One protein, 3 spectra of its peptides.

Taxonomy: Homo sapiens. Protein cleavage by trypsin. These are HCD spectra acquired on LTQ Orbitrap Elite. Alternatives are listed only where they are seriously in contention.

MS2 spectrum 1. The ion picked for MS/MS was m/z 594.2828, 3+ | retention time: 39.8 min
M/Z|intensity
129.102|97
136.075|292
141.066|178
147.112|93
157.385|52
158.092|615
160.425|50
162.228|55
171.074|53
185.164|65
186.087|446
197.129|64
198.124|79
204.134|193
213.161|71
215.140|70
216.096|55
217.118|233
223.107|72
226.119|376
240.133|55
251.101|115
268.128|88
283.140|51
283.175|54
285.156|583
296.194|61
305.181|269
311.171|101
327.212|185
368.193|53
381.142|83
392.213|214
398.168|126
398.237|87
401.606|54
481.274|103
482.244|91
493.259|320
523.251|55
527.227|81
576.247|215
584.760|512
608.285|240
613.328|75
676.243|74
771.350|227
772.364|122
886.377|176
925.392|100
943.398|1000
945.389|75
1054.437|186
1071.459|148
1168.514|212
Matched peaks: 147.11 (y1), 204.13 (y2), 305.18 (y3), 392.21 (y4), 493.26 (y5), 608.29 (y6), 771.35 (y7), 886.38 (y8), 943.40 (y9), 1071.46 (y10), 1168.51 (y11), 584.76 (y11 2+), 186.09 (b2), 285.16 (b3), 398.24 (b4), 613.33 (b6), 129.10 (y1-H2O), 925.39 (y9-H2O), 1054.44 (y10-NH3), 527.23 (y10-H2O 2+), 576.25 (y11-NH3 2+), 268.13 (b3-NH3), 481.27 (b5-H2O), 158.09 (a2), 185.16 (int VL-CO), 197.13 (int LT-H2O), 198.12 (int PQ-CO), 213.16 (int VL), 215.14 (int LT), 216.10 (int TN), 226.12 (int PQ), 283.14 (int PQG), 398.17 (int PQGD), 136.08 (imm Y)
Candidates: {"NAVLTNPQGDYDTSTGK": "99%"}

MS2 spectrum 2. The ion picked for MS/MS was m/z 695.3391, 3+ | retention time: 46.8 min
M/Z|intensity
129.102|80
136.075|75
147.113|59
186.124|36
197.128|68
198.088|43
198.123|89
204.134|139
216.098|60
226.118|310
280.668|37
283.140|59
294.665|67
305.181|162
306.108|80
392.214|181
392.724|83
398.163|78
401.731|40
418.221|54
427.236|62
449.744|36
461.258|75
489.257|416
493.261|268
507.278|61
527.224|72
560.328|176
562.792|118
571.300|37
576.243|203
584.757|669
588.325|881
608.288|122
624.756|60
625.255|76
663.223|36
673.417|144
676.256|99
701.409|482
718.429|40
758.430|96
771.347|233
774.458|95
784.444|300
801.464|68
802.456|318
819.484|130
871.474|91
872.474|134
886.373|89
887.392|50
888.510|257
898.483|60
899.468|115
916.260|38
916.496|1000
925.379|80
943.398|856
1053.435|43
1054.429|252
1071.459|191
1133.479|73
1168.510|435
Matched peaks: 147.11 (y1), 204.13 (y2), 305.18 (y3), 392.21 (y4), 493.26 (y5), 608.29 (y6), 771.35 (y7), 886.37 (y8), 943.40 (y9), 1071.46 (y10), 1168.51 (y11), 584.76 (y11 2+), 418.22 (b3), 489.26 (b4), 588.33 (b5), 294.67 (b5 2+), 701.41 (b6), 802.46 (b7), 401.73 (b7 2+), 916.50 (b8), 507.28 (b9 2+), 129.10 (y1-H2O), 186.12 (y2-H2O), 925.38 (y9-H2O), 1054.43 (y10-NH3), 527.22 (y10-H2O 2+), 576.24 (y11-NH3 2+), 784.44 (b7-H2O), 392.72 (b7-H2O 2+), 898.48 (b8-H2O), 899.47 (b8-NH3), 449.74 (b8-H2O 2+), 562.79 (b10-NH3 2+), 461.26 (a4), 560.33 (a5), 673.42 (a6), 774.46 (a7), 888.51 (a8), 198.09 (int TN-H2O), 198.12 (int PQ-CO), 216.10 (int TN), 226.12 (int PQ), 283.14 (int PQG), 398.16 (int PQGD), 676.26 (int PQGDYD), 136.08 (imm Y)
Candidates: {"RFNAVLTNPQGDYDTSTGK": "99%"}

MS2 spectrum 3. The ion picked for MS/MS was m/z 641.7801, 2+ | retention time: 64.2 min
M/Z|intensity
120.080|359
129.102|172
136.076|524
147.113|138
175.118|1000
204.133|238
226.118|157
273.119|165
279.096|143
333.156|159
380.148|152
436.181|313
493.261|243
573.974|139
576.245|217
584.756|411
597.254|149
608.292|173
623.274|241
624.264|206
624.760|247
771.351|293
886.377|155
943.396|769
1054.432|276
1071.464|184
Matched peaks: 147.11 (y1), 204.13 (y2), 493.26 (y5), 608.29 (y6), 771.35 (y7), 886.38 (y8), 943.40 (y9), 1071.46 (y10), 584.76 (y11 2+), 129.10 (y1-H2O), 1054.43 (y10-NH3), 576.25 (y11-NH3 2+), 226.12 (int PQ), 279.10 (int DY), 136.08 (imm Y)
Candidates: {"NPQGDYDTSTGK": "99%"}

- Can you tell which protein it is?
  Complement C1q subcomponent subunit C (C1QC, P02747).

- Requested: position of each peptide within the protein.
  RFNAVLTNPQGDYDTSTGK (139-157), NAVLTNPQGDYDTSTGK (141-157), NPQGDYDTSTGK (146-157).

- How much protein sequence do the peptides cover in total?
  Sequence coverage is 8% (19 of 245 residues).